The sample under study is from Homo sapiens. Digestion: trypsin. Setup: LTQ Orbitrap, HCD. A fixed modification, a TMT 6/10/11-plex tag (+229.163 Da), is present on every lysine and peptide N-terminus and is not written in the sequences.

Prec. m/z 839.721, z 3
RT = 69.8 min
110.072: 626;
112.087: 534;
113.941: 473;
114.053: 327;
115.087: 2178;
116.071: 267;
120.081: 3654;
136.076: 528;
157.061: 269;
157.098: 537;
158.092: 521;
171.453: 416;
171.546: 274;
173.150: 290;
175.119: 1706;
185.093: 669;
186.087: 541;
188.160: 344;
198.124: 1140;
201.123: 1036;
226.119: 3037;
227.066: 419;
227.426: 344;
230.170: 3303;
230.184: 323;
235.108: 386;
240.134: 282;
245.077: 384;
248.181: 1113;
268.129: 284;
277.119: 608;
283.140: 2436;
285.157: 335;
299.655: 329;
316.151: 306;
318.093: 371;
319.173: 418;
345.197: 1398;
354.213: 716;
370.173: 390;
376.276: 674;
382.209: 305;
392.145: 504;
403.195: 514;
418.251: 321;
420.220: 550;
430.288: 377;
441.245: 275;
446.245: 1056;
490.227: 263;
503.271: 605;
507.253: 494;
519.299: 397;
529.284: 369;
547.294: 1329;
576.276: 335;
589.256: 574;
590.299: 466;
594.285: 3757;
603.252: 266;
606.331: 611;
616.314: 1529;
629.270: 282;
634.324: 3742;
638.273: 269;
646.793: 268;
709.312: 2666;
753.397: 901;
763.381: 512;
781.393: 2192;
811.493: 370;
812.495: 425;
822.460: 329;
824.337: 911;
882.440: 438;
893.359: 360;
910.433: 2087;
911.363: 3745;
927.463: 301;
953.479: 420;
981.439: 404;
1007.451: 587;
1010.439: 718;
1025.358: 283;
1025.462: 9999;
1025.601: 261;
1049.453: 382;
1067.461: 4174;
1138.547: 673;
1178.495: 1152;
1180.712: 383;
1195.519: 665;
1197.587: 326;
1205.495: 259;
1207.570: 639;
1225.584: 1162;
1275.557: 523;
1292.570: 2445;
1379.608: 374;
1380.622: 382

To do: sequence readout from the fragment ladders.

Given a precursor m/z of 839.721 and a charge of 3+, the neutral mass equals 2516.141 Da.

y ions in order from the C-terminus, measured from water plus a proton (19.018):
y1 175.119: +156.101 = R
y3 319.173: +144.054 = a gap that could be G + S
y4 420.220: +101.047 = T
y5 507.253: +87.033 = S
y6 594.285: +87.032 = S
y7 709.312: +115.027 = D
y8 824.337: +115.025 = D
y9 911.363: +87.026 = S
y10 1010.439: +99.076 = V
y11 1067.461: +57.022 = G
y12 1195.519: +128.058 = Q
y13 1292.570: +97.051 = P
y14 1379.608: +87.038 = S
Remainder from the last y ion to MH+: 1137.54 = a stretch of undetermined residues

b series read N-terminus first; origin at a proton (1.007):
b1 345.197: +344.190 = D with the terminal +229.16
b2 446.245: +101.048 = T
b3 547.294: +101.049 = T
b4 634.324: +87.030 = S
b5 781.393: +147.069 = F
b6 910.433: +129.040 = E
b7 1025.462: +115.029 = D
b8 1138.547: +113.085 = L/I
b9 1225.584: +87.037 = S

So far the sequence reads DTTSFEDLSPQGVSDDSST<gap 144.054>R, with masses in place of the unread parts. L = Leu or Ile.

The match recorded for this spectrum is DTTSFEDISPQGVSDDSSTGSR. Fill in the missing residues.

GS weighs 144.053, for the gap of 144.054.
The peptide's calculated mass is 2516.135 Da.

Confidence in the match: 99%
Annotation: y1 at 175.119 | y3 at 319.173 | y4 at 420.220 | y5 at 507.253 | y6 at 594.285 | y7 at 709.312 | y8 at 824.337 | y9 at 911.363 | y10 at 1010.439 | y11 at 1067.461 | y12 at 1195.519 | y13 at 1292.570 | y13^2 at 646.793 | y14 at 1379.608 | b1 at 345.197 | b2 at 446.245 | b3 at 547.294 | b4 at 634.324 | b5 at 781.393 | b6 at 910.433 | b7 at 1025.462 | b8 at 1138.547 | b9 at 1225.584 | y1-NH3 at 158.092 | y4-NH3 at 403.195 | y5-NH3 at 490.227 | y6-H2O at 576.276 | y9-H2O at 893.359 | y11-H2O at 1049.453 | y12-NH3 at 1178.495 | y12-H2O^2 at 589.256 | y13-NH3^2 at 638.273 | b3-H2O at 529.284 | b4-H2O at 616.314 | b5-H2O at 763.381 | b7-H2O at 1007.451 | b9-H2O at 1207.570 | a2 at 418.251 | a3 at 519.299 | a4 at 606.331 | a5 at 753.397 | a6 at 882.440 | a9 at 1197.587 | internal GV at 157.098 | internal SP at 185.093 | internal QG at 186.087 | internal PQ-CO at 198.124 | internal IS at 201.123 | internal PQ at 226.119 | internal ED-H2O at 227.066 | internal SF at 235.108 | internal ED at 245.077 | internal FE at 277.119 | internal PQG at 283.140 | internal QGV at 285.157 | internal DIS at 316.151 | internal SDD at 318.093 | internal SPQG at 370.173 | internal PQGV at 382.209 | internal FED at 392.145 | imm. R-NH3 at 112.087 | imm. F at 120.081 | whole tag at 230.170 | y14 13C at 1380.622